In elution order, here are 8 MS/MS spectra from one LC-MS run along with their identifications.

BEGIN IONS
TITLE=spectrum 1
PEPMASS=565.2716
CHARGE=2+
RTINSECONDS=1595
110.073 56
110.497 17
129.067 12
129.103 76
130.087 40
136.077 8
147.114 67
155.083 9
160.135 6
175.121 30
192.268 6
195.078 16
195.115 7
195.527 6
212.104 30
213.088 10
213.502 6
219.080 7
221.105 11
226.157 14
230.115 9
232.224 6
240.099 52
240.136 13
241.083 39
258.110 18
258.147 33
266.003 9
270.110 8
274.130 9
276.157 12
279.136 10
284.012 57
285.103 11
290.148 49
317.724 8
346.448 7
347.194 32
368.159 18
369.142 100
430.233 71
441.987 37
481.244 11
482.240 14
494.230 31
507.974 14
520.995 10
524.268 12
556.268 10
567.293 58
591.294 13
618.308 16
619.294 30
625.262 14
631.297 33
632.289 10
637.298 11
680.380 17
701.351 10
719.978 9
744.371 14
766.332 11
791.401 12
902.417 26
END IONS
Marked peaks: 147.114 y1 | 276.157 y2 | 347.194 y3 | 494.230 y4 | 631.297 y5 | 744.371 y6 | 258.110 b2 | 129.103 y1-H2O | 130.087 y1-NH3 | 258.147 y2-H2O | 430.233 y4-CH4SO | 567.293 y5-CH4SO | 680.380 y6-CH4SO | 240.099 b2-H2O | 241.083 b2-NH3 | 368.159 b3-H2O | 369.142 b3-NH3 | 481.244 b4-H2O | 618.308 b5-H2O | 619.294 b5-NH3 | 766.332 b6-NH3 | 230.115 a2 | 556.268 parent-H2O++ | 219.080 internal-M(ox)A | 285.103 internal-HM(ox) | 110.073 immonium H
Peptide: QEQLHM(ox)AEK (99%)
Chemical formula: C46H76N14O17S
Source protein: Leucine zipper transcription factor-like protein 1 (LZTFL1, Q9NQ48)
Protein's organism: Homo sapiens

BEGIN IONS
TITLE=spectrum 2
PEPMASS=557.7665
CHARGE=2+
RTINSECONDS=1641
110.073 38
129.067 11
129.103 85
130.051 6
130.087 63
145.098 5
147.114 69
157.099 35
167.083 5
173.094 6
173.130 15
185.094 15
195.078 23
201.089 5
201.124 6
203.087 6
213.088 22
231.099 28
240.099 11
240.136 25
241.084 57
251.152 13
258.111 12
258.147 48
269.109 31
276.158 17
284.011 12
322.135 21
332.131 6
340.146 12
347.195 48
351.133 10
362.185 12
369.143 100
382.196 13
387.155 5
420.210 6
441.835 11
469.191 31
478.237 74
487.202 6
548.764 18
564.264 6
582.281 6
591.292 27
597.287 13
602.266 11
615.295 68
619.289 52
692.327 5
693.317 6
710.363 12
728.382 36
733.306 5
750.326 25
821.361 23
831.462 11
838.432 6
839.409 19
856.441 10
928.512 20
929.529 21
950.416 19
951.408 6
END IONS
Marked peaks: 147.114 y1 | 276.158 y2 | 347.195 y3 | 478.237 y4 | 615.295 y5 | 728.382 y6 | 856.441 y7 | 387.155 b3 | 129.103 y1-H2O | 130.087 y1-NH3 | 258.147 y2-H2O | 597.287 y5-H2O | 838.432 y7-H2O | 839.409 y7-NH3 | 420.210 y7-NH3++ | 241.084 b2-H2O | 369.143 b3-H2O | 619.289 b5-H2O | 750.326 b6-H2O | 821.361 b7-H2O | 950.416 b8-H2O | 231.099 a2 | 548.764 parent-H2O++ | 173.094 internal-AE-CO | 201.089 internal-AE | 203.087 internal-MA | 240.099 internal-EQ-H2O | 251.152 internal-LH | 258.111 internal-EQ | 269.109 internal-HM | 332.131 internal-MAE | 340.146 internal-HMA | 382.196 internal-LHM | 469.191 internal-HMAE | 110.073 immonium H
Peptide: Q(deam)EQLHMAEK (98%)
Chemical formula: C46H75N13O17S
Source protein: Leucine zipper transcription factor-like protein 1 (LZTFL1, Q9NQ48)
Protein's organism: Homo sapiens

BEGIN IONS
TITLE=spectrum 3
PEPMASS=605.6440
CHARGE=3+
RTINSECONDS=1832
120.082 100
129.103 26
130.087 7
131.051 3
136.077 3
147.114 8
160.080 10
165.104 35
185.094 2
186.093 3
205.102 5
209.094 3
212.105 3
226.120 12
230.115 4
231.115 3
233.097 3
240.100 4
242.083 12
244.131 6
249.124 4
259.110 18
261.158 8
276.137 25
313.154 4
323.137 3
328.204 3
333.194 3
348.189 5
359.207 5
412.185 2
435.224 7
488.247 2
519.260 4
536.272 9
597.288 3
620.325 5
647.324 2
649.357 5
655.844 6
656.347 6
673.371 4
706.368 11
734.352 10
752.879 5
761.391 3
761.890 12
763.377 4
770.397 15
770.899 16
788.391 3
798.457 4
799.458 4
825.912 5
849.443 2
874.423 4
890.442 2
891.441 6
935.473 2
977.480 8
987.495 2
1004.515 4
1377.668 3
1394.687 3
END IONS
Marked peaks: 849.443 y7 | 620.325 y10++ | 655.844 y11++ | 706.368 y12++ | 770.397 y13++ | 276.137 b2 | 761.391 y13-H2O++ | 761.890 y13-NH3++ | 825.912 y14-NH3++ | 259.110 b2-NH3 | 212.105 internal-QT-H2O | 226.120 internal-TAA-H2O | 230.115 internal-QT | 244.131 internal-TAA | 120.082 immonium F | 136.077 immonium Y | 656.347 y11++ isotope | 770.899 y13++ isotope
Peptide: FQQTAAYRN(deam)MKEILT (90%)
Chemical formula: C80H127N21O25S
Source protein: Leucine zipper transcription factor-like protein 1 (LZTFL1, Q9NQ48)
Protein's organism: Homo sapiens

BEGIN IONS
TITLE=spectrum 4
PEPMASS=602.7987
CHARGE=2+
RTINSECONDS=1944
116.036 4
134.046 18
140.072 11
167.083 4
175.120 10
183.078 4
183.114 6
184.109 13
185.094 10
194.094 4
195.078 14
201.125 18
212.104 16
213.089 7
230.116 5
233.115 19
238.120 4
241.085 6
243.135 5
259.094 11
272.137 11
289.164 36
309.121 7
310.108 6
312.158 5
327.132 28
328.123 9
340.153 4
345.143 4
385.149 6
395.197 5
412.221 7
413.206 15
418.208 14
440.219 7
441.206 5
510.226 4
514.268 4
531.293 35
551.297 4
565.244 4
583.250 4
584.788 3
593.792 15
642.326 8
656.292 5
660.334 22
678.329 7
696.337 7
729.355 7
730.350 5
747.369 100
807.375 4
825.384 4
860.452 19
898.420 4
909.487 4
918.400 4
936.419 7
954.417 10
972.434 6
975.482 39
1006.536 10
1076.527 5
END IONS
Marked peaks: 175.120 y1 | 289.164 y2 | 418.208 y3 | 531.293 y4 | 660.334 y5 | 747.369 y6 | 860.452 y7 | 975.482 y8 | 1076.527 y9 | 230.116 b2 | 345.143 b3 | 272.137 y2-NH3 | 514.268 y4-NH3 | 642.326 y5-H2O | 729.355 y6-H2O | 212.104 b2-H2O | 213.089 b2-NH3 | 327.132 b3-H2O | 440.219 b4-H2O | 441.206 b4-NH3 | 656.292 b6-H2O | 898.420 b8-H2O | 593.792 parent-H2O++ | 183.114 internal-IS-H2O | 201.125 internal-IS | 243.135 internal-EL
Peptide: QTDISELENR (99%)
Chemical formula: C48H81N15O21
Source protein: Leucine zipper transcription factor-like protein 1 (LZTFL1, Q9NQ48)
Protein's organism: Homo sapiens

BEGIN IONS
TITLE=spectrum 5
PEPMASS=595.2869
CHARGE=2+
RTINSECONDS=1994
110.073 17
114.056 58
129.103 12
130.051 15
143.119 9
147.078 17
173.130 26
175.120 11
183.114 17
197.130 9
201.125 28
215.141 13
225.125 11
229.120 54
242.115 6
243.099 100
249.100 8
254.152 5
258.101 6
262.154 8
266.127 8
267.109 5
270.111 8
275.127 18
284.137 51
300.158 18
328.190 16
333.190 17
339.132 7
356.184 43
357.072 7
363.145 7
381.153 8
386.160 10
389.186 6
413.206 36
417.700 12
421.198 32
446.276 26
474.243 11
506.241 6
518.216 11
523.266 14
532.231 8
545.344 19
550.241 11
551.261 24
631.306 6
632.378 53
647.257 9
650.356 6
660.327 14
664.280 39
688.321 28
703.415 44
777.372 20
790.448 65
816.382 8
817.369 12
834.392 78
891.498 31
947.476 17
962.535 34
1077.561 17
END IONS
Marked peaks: 147.078 y1 | 284.137 y2 | 421.198 y3 | 550.241 y4 | 664.280 y5 | 777.372 y6 | 389.186 y6++ | 834.392 y7 | 417.700 y7++ | 947.476 y8 | 474.243 y8++ | 114.056 b1 | 243.099 b2 | 356.184 b3 | 413.206 b4 | 130.051 y1-NH3 | 266.127 y2-H2O | 267.109 y2-NH3 | 532.231 y4-H2O | 647.257 y5-NH3 | 816.382 y7-H2O | 817.369 y7-NH3 | 328.190 a3 | 275.127 internal-HH | 300.158 internal-ELG | 363.145 internal-NEH-H2O | 381.153 internal-NEH | 518.216 internal-NEHH | 110.073 immonium H
Peptide: (ac)-AELGLNEHHQ (99%)
Chemical formula: C50H76N16O18
Source protein: Leucine zipper transcription factor-like protein 1 (LZTFL1, Q9NQ48)
Protein's organism: Homo sapiens

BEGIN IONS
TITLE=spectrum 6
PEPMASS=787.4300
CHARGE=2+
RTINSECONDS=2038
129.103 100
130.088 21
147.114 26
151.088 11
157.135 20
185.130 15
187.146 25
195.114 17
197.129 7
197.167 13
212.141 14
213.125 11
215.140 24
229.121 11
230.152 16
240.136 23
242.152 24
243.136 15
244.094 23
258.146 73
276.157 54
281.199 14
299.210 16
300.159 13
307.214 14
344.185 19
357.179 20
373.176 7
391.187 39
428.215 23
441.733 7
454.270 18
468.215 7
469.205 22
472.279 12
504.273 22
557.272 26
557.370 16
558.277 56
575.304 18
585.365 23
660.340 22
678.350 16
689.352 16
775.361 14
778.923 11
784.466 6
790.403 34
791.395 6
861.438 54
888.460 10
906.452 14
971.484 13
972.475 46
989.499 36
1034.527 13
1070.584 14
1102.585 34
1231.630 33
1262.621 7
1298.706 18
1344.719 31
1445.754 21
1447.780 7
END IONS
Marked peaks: 147.114 y1 | 276.157 y2 | 391.187 y3 | 504.273 y4 | 575.304 y5 | 689.352 y6 | 790.403 y7 | 861.438 y8 | 989.499 y9 | 1102.585 y10 | 1231.630 y11 | 1344.719 y12 | 1445.754 y13 | 230.152 b2 | 472.279 b4 | 585.365 b5 | 784.466 b7 | 1070.584 b10 | 1298.706 b12 | 129.103 y1-H2O | 130.088 y1-NH3 | 258.146 y2-H2O | 373.176 y3-H2O | 558.277 y5-NH3 | 971.484 y9-H2O | 972.475 y9-NH3 | 212.141 b2-H2O | 213.125 b2-NH3 | 454.270 b4-H2O | 557.370 a5 | 778.923 parent-NH3++ | 157.135 internal-AL-CO | 185.130 internal-AL | 187.146 internal-TI-CO | 197.129 internal-TI-H2O | 215.140 internal-TI | 229.121 internal-LD | 242.152 internal-IQ | 243.136 internal-IE | 300.159 internal-ALD | 344.185 internal-TIE
Peptide: KTIEIQATNALDEK (99%)
Chemical formula: C67H116N18O25
Source protein: Leucine zipper transcription factor-like protein 1 (LZTFL1, Q9NQ48)
Protein's organism: Homo sapiens

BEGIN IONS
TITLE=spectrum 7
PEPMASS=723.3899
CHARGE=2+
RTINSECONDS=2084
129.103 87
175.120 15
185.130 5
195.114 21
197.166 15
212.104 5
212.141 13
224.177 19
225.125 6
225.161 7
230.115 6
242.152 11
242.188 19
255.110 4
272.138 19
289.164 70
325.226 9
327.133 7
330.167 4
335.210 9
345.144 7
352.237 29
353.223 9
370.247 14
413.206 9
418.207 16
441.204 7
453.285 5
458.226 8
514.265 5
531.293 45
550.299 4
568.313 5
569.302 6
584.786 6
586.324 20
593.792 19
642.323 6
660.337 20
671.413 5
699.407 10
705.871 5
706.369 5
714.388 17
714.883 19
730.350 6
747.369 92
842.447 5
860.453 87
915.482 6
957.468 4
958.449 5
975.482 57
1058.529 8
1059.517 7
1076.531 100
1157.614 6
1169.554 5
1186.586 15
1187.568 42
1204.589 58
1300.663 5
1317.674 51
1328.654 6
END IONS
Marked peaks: 175.120 y1 | 289.164 y2 | 418.207 y3 | 531.293 y4 | 660.337 y5 | 747.369 y6 | 860.453 y7 | 975.482 y8 | 1076.531 y9 | 1204.589 y10 | 1317.674 y11 | 242.188 b2 | 370.247 b3 | 586.324 b5 | 699.407 b6 | 915.482 b8 | 1157.614 b10 | 272.138 y2-NH3 | 514.265 y4-NH3 | 642.323 y5-H2O | 842.447 y7-H2O | 957.468 y8-H2O | 958.449 y8-NH3 | 1058.529 y9-H2O | 1186.586 y10-H2O | 1187.568 y10-NH3 | 593.792 y10-H2O++ | 224.177 b2-H2O | 225.161 b2-NH3 | 352.237 b3-H2O | 353.223 b3-NH3 | 453.285 b4-H2O | 568.313 b5-H2O | 569.302 b5-NH3 | 671.413 a6 | 714.388 parent-H2O++ | 212.104 internal-QT-H2O | 230.115 internal-QT | 242.152 internal-LQ | 327.133 internal-QTD-H2O | 330.167 internal-TDI | 345.144 internal-QTD | 458.226 internal-LQTD | 714.883 parent-H2O++ isotope
Peptide: KLQTDISELENR (99%)
Chemical formula: C60H104N18O23
Source protein: Leucine zipper transcription factor-like protein 1 (LZTFL1, Q9NQ48)
Protein's organism: Homo sapiens

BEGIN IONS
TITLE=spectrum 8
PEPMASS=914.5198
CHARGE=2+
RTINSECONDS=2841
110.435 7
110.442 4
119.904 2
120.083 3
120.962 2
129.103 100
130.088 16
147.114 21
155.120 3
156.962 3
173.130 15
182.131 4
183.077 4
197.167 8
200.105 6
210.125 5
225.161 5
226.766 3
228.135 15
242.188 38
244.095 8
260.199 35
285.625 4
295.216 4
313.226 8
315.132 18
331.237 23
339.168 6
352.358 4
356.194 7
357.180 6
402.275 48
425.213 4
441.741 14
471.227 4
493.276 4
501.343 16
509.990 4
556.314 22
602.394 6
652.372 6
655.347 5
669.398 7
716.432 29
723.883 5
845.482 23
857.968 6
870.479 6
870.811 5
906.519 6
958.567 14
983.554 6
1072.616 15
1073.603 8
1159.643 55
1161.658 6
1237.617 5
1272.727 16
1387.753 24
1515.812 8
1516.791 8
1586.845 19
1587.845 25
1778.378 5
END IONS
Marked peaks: 147.114 y1 | 260.199 y2 | 331.237 y3 | 402.275 y4 | 501.343 y5 | 602.394 y6 | 716.432 y7 | 845.482 y8 | 958.567 y9 | 1072.616 y10 | 1159.643 y11 | 1272.727 y12 | 1387.753 y13 | 1515.812 y14 | 1586.845 y15 | 242.188 b2 | 313.226 b3 | 556.314 b5 | 669.398 b6 | 870.479 b8 | 983.554 b9 | 129.103 y1-H2O | 130.088 y1-NH3 | 225.161 b2-NH3 | 295.216 b3-H2O | 652.372 b6-NH3 | 655.347 b12-H2O++ | 200.105 internal-AQ | 228.135 internal-NL | 244.095 internal-QD | 315.132 internal-AQD | 357.180 internal-QDL | 471.227 internal-NLEN | 1587.845 y15 isotope
Peptide: IKAQDLSNLENTVAALK (99%)
Chemical formula: C79H138N22O27
Source protein: Leucine zipper transcription factor-like protein 1 (LZTFL1, Q9NQ48)
Protein's organism: Homo sapiens

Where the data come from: Source species: Homo sapiens. The spectra were recorded with HCD fragmentation.